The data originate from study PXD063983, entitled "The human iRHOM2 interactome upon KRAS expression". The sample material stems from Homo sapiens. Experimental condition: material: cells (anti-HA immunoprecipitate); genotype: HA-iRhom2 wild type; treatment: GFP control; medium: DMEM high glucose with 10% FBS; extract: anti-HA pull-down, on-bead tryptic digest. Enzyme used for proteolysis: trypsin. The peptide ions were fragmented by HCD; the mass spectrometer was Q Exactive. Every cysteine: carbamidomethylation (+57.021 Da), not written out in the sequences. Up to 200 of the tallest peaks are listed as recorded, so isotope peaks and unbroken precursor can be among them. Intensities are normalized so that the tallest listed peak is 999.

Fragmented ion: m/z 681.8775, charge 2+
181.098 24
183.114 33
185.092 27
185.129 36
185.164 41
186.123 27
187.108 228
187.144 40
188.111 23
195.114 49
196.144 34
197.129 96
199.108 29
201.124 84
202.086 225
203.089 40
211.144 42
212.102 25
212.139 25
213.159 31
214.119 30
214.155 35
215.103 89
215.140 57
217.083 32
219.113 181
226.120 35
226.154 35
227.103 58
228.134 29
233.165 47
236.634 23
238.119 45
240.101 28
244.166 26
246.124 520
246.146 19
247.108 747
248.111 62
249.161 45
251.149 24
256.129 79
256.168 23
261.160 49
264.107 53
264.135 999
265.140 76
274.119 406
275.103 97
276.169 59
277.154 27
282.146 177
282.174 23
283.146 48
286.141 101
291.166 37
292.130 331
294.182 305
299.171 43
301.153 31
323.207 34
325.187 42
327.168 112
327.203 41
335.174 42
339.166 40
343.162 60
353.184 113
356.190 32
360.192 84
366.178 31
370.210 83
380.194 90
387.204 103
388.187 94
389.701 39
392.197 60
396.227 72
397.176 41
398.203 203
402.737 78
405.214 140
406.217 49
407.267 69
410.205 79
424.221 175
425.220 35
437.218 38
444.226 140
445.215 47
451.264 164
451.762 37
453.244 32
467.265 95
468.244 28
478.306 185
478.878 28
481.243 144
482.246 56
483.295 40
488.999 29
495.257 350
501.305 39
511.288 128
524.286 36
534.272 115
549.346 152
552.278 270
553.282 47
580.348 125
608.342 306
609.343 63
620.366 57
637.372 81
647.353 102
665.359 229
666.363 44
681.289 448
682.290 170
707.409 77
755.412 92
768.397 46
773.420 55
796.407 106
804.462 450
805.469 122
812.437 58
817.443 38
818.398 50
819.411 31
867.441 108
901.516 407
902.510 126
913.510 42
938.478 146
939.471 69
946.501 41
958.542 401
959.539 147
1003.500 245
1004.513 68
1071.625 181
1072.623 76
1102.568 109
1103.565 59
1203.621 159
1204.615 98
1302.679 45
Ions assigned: 214.12 is internal-AAA, 238.12 is internal-PSA-H2O, 256.13 is internal-PSA, 256.17 is internal-AAI, 264.14 is a2+, 265.14 is a2+ isotope, 274.12 is b2-H2O+, 275.10 is b2-NH3+, 277.15 is y2-NH3+, 282.15 is internal-PPS, 292.13 is b2+, 294.18 is y2+, 301.15 is internal-SAAA, 327.17 is internal-PSAA, 327.20 is internal-AAAI, 339.17 is internal-GPPS, 353.18 is internal-PPSA, 387.20 is b3-H2O+, 388.19 is b3-NH3+, 398.20 is internal-PSAAA, 402.74 is y8++, 405.21 is b3+, 406.22 is b3+ isotope, 407.27 is y3+, 424.22 is internal-PPSAA, 444.23 is b4-H2O+, 445.22 is b4-NH3+, 451.26 is y9++, 451.76 is y9++ isotope, 478.31 is y4+, 495.26 is internal-PPSAAA, 511.29 is internal-PSAAAI, 549.35 is y5+, 707.41 is y7+, 796.41 is b8-H2O+, 804.46 is y8+, 805.47 is y8+ isotope, 867.44 is b9-H2O+, 901.52 is y9+, 938.48 is b10-H2O+, 958.54 is y10+, 959.54 is y10+ isotope, 1071.63 is y11+, 1072.62 is y11+ isotope
Best match: QYIGPPSAAAIFK
Certainty: high
Monoisotopic mass: 1361.7343 Da
Mass error: +4.5 ppm
Matched intensity: 46%
Bond coverage: 9 of 12
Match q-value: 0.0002
Protein's organism: Homo sapiens
Precursor neutral mass: 1361.740 Da
Order not fixed by the main ion series: Q1-Y2, S7-A8, F12-K13